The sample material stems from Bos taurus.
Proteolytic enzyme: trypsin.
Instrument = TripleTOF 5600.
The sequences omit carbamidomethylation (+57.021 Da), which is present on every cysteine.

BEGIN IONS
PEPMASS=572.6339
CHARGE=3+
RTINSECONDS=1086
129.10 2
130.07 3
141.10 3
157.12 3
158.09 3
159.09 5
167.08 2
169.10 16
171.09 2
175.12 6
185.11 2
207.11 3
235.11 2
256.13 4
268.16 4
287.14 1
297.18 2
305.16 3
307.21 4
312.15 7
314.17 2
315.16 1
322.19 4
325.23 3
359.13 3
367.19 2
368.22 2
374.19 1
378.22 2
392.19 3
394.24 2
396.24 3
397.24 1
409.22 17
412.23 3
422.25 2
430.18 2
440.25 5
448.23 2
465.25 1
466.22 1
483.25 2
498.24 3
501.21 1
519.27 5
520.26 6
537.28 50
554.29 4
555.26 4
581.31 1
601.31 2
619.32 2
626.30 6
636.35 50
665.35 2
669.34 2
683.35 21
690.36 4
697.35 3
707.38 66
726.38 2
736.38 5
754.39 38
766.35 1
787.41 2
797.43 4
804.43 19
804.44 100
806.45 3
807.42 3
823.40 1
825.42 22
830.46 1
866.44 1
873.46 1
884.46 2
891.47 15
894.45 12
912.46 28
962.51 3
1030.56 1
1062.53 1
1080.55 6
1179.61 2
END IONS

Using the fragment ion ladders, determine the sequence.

Given a precursor m/z of 572.6339 and a charge of 3+, the neutral mass equals 1714.880 Da.

Beginning at water plus a proton (19.018), read the y ions from the C-terminus:
y1 175.12: +156.10 = R
y2 322.19: +147.07 = F
y3 409.22: +87.03 = S
y4 537.28: +128.06 = Q
y5 636.35: +99.07 = V
y6 707.38: +71.03 = A
y7 804.44: +97.06 = P
y8 891.47: +87.03 = S
y9 962.51: +71.04 = A
Last y ion to MH+: 753.38 = an open gap

Series: b; read from: N-terminus; start: a proton (1.007):
b? 440.25: +439.24 = an open gap
b? 683.35: +243.10 = maybe D + Q, or E + N, or G + W; order not shown
b? 754.39: +71.04 = A
b? 825.42: +71.03 = A
b? 912.46: +87.04 = S
b? 1080.55: +168.09 = maybe A + P; order not shown
b? 1179.61: +99.06 = V

So far the sequence reads [gap 439.24][gap 243.10]AASPAVQSFR, with masses in place of the unread parts.

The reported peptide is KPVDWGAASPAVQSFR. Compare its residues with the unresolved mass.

439.24 Da is KPVD, whose residues add up to 439.243.
243.10 Da is WG, whose residues add up to 243.101.
The whole peptide comes to 1714.879 Da, against 1714.880 measured.

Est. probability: 0.99
Identified fragments: 158.09 = y1-17 | 159.09 = Imm-W | 169.10 = int PA | 175.12 = y1 | 235.11 = int SF | 268.16 = int PAV | 305.16 = y2-17 | 307.21 = b3-18 | 312.15 = int PVD | 322.19 = y2 | 359.13 = int DWG | 392.19 = y3-17 | 409.22 = y3 | 440.25 = b4 | 483.25 = int PAVQS | 498.24 = int PVDW | 519.27 = y4-18 | 520.26 = y4-17 | 537.28 = y4 | 555.26 = int PVDWG | 581.31 = b12-18^2 | 619.32 = y5-17 | 636.35 = y5 | 665.35 = b6-18 | 683.35 = b6 | 690.36 = y6-17 | 707.38 = y6 | 736.38 = b7-18 | 754.39 = b7 | 787.41 = y7-17 | 797.43 = a8 | 804.44 = y7 | 807.42 = b8-18 | 825.42 = b8 | 873.46 = y8-18 | 884.46 = a9 | 891.47 = y8 | 894.45 = b9-18 | 912.46 = b9 | 962.51 = y9 | 1062.53 = b11-18 | 1080.55 = b11 | 1179.61 = b12